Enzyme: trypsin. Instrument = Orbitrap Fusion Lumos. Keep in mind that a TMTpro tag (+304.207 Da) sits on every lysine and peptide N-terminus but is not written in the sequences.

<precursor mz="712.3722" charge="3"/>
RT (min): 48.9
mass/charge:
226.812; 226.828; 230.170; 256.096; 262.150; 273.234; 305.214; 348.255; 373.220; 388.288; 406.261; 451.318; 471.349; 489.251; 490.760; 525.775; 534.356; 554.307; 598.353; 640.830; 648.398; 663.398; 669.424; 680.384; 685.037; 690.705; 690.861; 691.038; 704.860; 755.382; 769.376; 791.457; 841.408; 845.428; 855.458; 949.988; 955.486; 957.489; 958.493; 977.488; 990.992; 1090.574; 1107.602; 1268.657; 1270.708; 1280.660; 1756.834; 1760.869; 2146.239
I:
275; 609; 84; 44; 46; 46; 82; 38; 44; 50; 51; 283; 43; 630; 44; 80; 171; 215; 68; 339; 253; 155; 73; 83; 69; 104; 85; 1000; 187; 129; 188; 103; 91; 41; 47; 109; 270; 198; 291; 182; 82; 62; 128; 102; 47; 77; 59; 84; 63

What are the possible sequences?
TREGNDLW[+3.9949]QEM[+15.9949]K
Assignment confidence: good

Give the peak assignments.
451.318 y1, 598.353 y2, 855.458 y4, 406.261 b1, 977.488 b6, 489.251 b6^2+, 1090.574 b7, 1280.660 b8, 640.830 b8^2+, 704.860 b9^2+, 769.376 b10^2+, 534.356 y2-64, 663.398 y3-64, 791.457 y4-64, 691.038 precursor-64^3+, 305.214 tag ion

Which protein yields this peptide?
ATP synthase subunit beta (atpD, Q6MGM7), residues 189 to 200.

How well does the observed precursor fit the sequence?
The computed m/z is 712.3731; the error is therefore -1.2 ppm.